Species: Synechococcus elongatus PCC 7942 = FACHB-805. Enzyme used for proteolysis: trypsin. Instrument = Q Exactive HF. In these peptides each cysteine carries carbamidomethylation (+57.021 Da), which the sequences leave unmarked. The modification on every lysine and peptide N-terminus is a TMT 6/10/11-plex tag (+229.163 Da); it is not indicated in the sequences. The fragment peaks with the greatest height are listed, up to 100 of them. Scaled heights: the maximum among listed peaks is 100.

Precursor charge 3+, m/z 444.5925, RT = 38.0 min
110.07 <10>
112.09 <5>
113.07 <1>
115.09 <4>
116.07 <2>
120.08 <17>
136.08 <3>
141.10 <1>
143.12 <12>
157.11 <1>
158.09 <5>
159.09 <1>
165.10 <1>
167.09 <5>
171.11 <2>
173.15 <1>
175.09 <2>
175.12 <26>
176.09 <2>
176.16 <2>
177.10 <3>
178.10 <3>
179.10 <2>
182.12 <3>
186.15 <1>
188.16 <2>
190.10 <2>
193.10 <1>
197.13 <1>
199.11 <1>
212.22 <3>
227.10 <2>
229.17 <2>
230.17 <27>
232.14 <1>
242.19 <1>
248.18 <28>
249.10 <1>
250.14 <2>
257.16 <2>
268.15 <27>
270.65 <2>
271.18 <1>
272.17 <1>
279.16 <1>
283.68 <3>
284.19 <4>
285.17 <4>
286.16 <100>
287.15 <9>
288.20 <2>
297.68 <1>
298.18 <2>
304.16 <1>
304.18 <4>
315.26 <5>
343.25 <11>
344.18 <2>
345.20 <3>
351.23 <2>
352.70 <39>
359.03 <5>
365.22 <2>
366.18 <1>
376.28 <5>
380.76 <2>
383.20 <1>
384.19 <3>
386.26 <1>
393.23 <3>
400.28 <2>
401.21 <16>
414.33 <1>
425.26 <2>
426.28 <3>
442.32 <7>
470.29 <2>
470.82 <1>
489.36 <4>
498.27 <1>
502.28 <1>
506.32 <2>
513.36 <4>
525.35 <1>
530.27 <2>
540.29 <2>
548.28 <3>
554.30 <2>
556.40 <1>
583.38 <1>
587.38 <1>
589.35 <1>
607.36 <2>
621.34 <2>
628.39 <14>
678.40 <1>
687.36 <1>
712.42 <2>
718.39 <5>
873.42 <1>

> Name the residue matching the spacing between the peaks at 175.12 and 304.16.
With a residue mass of 129.04, glutamate (E) matches the gap of 129.04.

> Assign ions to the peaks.
112.09 imm R-NH3, 120.08 imm F, 157.11 y1-H2O+, 158.09 y1-NH3+, 175.12 y1+, 230.17 cleaved tag, 270.65 y4-NH3++, 279.16 y4++, 304.16 y2+, 315.26 a1+, 343.25 b1+, 344.18 y5-NH3++, 352.70 y5++, 383.20 y3-H2O+, 384.19 y3-NH3+, 401.21 y3+, 414.33 a2+, 442.32 b2+, 513.36 b3+, 530.27 int FRPE, 540.29 y4-NH3+, 628.39 b4+, 687.36 y5-NH3+, 873.42 y7-NH3+

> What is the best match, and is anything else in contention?
  LVADFRPER	99%

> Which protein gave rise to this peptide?
Ribosomal protein L11 methyltransferase (prmA, Q31N39), residues 291 to 299.

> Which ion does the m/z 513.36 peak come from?
The ion b3+ gives the peak at m/z 513.36; it corresponds to the first 3 residues (LVA), charge 1+.

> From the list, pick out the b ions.
b1, b2, b3 and b4.